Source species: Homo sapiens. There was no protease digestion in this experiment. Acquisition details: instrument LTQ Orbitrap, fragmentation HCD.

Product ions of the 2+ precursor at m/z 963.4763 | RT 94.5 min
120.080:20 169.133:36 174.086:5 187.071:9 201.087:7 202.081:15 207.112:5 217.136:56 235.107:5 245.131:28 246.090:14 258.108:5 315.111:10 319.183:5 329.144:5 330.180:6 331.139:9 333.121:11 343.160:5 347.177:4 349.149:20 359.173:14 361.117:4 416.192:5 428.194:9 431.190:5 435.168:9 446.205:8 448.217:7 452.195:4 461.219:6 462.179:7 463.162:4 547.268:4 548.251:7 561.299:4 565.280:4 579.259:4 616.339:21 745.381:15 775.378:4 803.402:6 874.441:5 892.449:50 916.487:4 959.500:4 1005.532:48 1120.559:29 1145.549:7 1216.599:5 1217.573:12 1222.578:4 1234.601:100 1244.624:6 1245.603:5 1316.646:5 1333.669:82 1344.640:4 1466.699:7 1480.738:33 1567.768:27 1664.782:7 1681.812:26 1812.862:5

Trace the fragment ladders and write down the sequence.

The precursor's neutral mass is 1924.938 Da, given m/z 963.4763 and charge 2+.

y ions: C-terminus first, starting mass water plus a proton (19.018):
y(n) 616.339: +597.321 = residues not identified by this step
y(n) 745.381: +129.042 = E
y(n) 892.449: +147.068 = F
y(n) 1005.532: +113.083 = L/I
y(n) 1120.559: +115.027 = D
y(n) 1234.601: +114.042 = N
y(n) 1333.669: +99.068 = V
y(n) 1480.738: +147.069 = F
y(n) 1567.768: +87.030 = S
y(n) 1681.812: +114.044 = N
y(n) 1812.862: +131.050 = M
How far from the last y ion to MH+? 113.08 = L/I

The b-ion series, read from the N-terminus, with a start of 1.007 (one proton):
b2 245.131: +244.124 = a gap that could be F + P, or L/I + M
b3 359.173: +114.042 = N
b4 446.205: +87.032 = S
b(n) 1466.699: +1020.494 = residues not identified by this step
Difference between MH+ less water and the last b ion: 441.24 = residues not identified by this step

Across the two ladders, b 1466.699 to the complement of y 616.339: 156.09 = R

What the steps support is LMNSFVNDLFER(441.24 Da); they leave the rest open. Mass does not tell L from I, so L stands for either.

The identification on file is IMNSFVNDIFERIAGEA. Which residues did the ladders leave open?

Gap 441.24 -> IAGEA (441.222)
Calculated mass 1924.935 Da; observed 1924.938 Da.

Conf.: 99%
Peak assignments:
ion	m/z
imm(F)	120.080
internal NS-CO	174.086
internal GE	187.071
y2-H2O	201.087
internal NS	202.081
internal SF-CO	207.112
a2	217.136
internal SF	235.107
b2	245.131
internal MN	246.090
y3-H2O	258.108
internal MNS-H2O	315.111
y4-H2O	329.144
internal NSF-H2O	331.139
internal MNS	333.121
internal NDI	343.160
internal NSF	349.149
b3	359.173
b4-H2O	428.194
b4	446.205
internal NSFV	448.217
y6	616.339
y7	745.381
y14-H2O^2	775.378
y8-H2O	874.441
y8	892.449
y9	1005.532
y10	1120.559
y11-H2O	1216.599
y11-NH3	1217.573
y11	1234.601
y12-NH3	1316.646
y12	1333.669
b12	1466.699
y13	1480.738
y14	1567.768
y15-NH3	1664.782
y15	1681.812
y16	1812.862